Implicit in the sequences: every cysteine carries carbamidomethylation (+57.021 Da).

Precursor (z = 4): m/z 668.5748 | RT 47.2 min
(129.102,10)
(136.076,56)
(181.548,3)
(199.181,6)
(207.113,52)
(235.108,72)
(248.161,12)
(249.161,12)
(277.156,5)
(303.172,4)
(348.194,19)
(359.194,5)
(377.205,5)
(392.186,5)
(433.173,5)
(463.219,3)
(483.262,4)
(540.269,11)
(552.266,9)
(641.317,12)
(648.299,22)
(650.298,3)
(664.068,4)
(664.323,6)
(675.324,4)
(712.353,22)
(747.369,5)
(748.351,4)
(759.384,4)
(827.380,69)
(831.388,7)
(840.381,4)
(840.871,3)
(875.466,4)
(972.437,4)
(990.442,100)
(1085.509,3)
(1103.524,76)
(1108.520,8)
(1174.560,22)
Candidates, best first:
* HTTERDFHVDEQTTVKVPMMNR	60%
* LCDAVAVLLNM(+15.99)RNPDGGFATYETK	20%
* none of these	20%
Different peptides fit this precursor.
Measured neutral mass: 2670.270 Da
Fragment assignments (first sequence):
b4++	235.11
y5+	648.30
parent-NH3++++	664.32
y9+++	359.19
y6+	747.37
parent-H2O++++	664.07
b14-H2O++	840.38
y7+	875.47
b17+++	675.32
b14-NH3++	840.87

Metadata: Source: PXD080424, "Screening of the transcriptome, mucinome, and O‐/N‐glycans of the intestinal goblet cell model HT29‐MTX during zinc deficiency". Sampled organism(s): Homo sapiens. Enzyme used for proteolysis: trypsin. Measured on Orbitrap Eclipse (HCD).